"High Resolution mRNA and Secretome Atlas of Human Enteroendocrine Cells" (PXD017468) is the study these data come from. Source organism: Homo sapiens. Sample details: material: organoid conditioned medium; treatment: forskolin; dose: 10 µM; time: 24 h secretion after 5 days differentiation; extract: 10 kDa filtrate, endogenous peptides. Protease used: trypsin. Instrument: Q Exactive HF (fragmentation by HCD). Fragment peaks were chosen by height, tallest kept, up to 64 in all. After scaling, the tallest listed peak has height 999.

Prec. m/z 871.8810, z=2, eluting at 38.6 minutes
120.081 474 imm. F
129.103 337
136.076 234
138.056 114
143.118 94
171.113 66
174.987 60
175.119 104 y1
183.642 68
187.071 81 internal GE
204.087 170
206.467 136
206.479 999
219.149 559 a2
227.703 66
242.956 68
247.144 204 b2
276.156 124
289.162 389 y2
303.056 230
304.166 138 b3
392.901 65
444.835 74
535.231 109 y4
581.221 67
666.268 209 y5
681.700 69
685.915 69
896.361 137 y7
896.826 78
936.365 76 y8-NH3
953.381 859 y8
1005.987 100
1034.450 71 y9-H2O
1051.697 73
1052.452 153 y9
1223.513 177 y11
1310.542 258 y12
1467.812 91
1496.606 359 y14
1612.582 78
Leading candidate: FVGESGNVGTEMMDNR (confident, 99%)
Molecular formula: C70H111N21O27S2 | Calculated monoisotopic mass: 1741.7400 Da | Error: +4.3 ppm | Bonds covered: 11 of 15 | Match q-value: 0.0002 | Species: Homo sapiens | Termini: one end was not made by the enzyme | Order not fixed by the main ion series: F1-V2, G6-N7, T10-E11, M13-D14